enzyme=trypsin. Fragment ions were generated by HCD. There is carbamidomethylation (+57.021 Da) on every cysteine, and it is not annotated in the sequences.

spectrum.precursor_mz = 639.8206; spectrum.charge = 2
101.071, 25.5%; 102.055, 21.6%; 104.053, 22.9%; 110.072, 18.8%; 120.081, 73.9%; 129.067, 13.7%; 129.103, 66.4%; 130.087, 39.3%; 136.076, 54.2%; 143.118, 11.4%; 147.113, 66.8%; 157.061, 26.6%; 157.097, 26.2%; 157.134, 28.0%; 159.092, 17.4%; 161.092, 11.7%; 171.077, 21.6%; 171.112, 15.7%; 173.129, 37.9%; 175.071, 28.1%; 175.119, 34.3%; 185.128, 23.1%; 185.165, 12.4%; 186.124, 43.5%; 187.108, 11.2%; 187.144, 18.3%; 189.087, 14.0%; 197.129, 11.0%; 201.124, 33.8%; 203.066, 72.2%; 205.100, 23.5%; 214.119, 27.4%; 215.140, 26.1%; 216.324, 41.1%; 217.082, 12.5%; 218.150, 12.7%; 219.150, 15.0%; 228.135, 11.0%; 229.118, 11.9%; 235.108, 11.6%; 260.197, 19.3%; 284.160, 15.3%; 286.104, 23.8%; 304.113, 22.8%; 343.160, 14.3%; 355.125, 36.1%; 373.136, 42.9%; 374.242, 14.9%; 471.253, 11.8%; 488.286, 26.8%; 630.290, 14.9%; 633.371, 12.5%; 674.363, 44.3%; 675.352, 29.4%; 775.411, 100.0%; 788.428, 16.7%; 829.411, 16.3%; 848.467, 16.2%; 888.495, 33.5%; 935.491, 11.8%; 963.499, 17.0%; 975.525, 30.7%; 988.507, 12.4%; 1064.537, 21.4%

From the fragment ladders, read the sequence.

The precursor appears at m/z 639.8206 with charge 2+; its neutral mass is 1277.627 Da.

The y ladder begins at 19.018 (water plus a proton) and is read from the C-terminus:
y1 147.113: +128.095 = K
y2 260.197: +113.084 = L/I
y3 374.242: +114.045 = N
y4 488.286: +114.044 = N
y5 674.363: +186.077 = W
y6 775.411: +101.048 = T
y7 888.495: +113.084 = L/I
y8 975.525: +87.030 = S
Subtracting the last y ion from MH+: 303.11 = residues left unassigned

b series (read from the N-terminus; start 1.007, a proton):
b2 203.066: +202.059 = possibly A + M, or D + S
b3 304.113: +101.047 = T

Putting the steps together: [202.059]TSLTWNNLK. This is not a full sequence. Each L may be isoleucine.

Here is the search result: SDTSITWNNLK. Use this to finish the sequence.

- SD: calculated 202.059, observed 202.059
The whole peptide comes to 1277.625 Da, against 1277.627 measured.

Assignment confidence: 0.99
Fragment matches: 129.103 = y1-H2O | 130.087 = y1-NH3 | 147.113 = y1 | 159.092 = imm. W | 175.071 = a2 | 203.066 = b2 | 260.197 = y2 | 286.104 = b3-H2O | 304.113 = b3 | 373.136 = b4-H2O | 374.242 = y3 | 471.253 = y4-NH3 | 488.286 = y4 | 674.363 = y5 | 775.411 = y6 | 888.495 = y7 | 975.525 = y8